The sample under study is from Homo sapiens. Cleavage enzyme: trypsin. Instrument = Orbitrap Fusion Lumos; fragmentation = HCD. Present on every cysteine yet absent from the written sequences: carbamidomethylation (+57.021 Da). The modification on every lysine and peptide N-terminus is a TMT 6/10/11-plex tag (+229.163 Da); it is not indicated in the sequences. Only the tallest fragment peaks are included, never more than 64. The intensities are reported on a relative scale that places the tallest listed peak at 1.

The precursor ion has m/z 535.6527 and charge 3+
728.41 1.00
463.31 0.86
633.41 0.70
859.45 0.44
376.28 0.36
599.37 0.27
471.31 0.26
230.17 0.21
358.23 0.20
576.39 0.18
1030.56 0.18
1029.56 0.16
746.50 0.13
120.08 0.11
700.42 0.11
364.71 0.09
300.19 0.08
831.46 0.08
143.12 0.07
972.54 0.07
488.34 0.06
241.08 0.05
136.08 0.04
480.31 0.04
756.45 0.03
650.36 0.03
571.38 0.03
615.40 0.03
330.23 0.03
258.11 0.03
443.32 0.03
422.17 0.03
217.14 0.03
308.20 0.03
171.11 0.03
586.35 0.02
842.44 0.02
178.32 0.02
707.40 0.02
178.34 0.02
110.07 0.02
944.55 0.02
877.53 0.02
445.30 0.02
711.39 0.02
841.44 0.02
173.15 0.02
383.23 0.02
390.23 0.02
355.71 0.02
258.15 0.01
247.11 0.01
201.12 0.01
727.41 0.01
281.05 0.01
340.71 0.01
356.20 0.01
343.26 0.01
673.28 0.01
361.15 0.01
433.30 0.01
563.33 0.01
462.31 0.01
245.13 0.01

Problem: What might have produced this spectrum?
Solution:
  QLQEMLGLSK	99%

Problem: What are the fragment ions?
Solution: 143.12: int. LG-CO, 171.11: int. LG, 201.12: int. LS, 217.14: int. ML-CO, 230.17: intact tag, 245.13: int. ML, 258.11: int. QE, 258.15: int. GLS, 308.20: y4-H2O 2+, 330.23: a1, 358.23: b1, 376.28: y1, 443.32: a2, 445.30: y2-H2O, 463.31: y2, 471.31: b2, 571.38: a3, 576.39: y3, 599.37: b3, 615.40: y4-H2O, 633.41: y4, 700.42: a4, 711.39: b4-NH3, 728.41: b4, 746.50: y5, 831.46: a5, 841.44: b5-H2O, 859.45: b5, 877.53: y6, 944.55: a6, 972.54: b6, 1029.56: b7, 1030.56: b7 isotope

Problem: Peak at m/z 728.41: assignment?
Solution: The annotation at m/z 728.41 is b4, which stands for the first 4 residues (QLQE), charge 1+.